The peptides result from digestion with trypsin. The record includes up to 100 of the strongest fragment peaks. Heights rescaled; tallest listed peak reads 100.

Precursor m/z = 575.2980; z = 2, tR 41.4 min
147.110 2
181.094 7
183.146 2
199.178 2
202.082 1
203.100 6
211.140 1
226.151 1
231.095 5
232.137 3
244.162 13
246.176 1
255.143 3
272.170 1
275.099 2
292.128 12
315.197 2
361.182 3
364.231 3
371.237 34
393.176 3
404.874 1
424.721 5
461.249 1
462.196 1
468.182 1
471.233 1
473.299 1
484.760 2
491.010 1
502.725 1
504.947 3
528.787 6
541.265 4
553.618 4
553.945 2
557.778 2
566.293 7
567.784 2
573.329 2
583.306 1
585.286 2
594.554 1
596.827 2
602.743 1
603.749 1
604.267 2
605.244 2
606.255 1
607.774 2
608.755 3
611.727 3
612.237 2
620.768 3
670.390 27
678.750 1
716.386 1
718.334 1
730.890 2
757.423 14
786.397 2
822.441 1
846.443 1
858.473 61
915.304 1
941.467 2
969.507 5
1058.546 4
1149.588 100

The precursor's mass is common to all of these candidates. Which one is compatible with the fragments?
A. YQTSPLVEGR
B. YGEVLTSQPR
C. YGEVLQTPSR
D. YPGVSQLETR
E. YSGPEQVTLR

YQTSPLVEGR (A). Matched fragment ions of the b and y series: 8 for A, 1 for B, 0 for C, 0 for D and 0 for E.

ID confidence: 0.99
Peak labels: 1149.588: p+, 858.473: y8+, 670.390: y6+, 757.423: y7+, 292.128: b2+, 566.293: p-H2O++, 969.507: y9-NH3+, 361.182: y3+, 232.137: y2+, 393.176: b3+, 275.099: b2-NH3+, 573.329: y5+, 484.760: y9-H2O++, 462.196: b4-H2O+